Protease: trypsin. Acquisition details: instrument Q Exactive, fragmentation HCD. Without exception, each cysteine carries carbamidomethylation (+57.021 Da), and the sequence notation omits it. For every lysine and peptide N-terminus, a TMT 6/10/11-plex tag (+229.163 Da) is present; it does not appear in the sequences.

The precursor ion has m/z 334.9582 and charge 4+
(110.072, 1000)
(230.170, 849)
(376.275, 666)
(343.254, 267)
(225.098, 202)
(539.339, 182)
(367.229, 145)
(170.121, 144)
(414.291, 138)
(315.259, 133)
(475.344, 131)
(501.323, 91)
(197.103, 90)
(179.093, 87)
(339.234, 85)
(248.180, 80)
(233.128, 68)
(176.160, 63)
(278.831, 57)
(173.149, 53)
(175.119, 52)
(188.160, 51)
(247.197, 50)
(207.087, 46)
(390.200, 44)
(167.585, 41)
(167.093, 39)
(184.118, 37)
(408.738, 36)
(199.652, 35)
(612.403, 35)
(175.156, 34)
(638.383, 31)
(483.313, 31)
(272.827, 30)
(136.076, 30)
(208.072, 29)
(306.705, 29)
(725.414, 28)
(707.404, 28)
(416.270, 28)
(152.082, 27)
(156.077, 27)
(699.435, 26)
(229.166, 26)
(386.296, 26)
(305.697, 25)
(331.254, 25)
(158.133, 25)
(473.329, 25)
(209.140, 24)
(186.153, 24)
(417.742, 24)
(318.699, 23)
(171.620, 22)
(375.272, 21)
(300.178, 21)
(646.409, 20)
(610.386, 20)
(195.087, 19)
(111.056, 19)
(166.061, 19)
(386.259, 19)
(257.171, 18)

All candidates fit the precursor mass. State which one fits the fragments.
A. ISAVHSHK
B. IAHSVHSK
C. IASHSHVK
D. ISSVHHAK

C, sequence IASHSHVK. Totals of matched b and y ions: 4 for A, 5 for B, 10 for C and 2 for D.

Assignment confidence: very strong
Ion assignments:
imm(H): 110.072
int. SH-CO: 197.103
int. SH-H2O: 207.087
int. SH: 225.098
tag ion: 230.170
y3²⁺: 306.705
a1: 315.259
b1: 343.254
y1: 376.275
a2: 386.296
b2: 414.291
a3: 473.329
y2: 475.344
b3-H2O: 483.313
b3: 501.323
a4: 610.386
y3: 612.403
b4: 638.383
y4: 699.435
b5-H2O: 707.404
b5: 725.414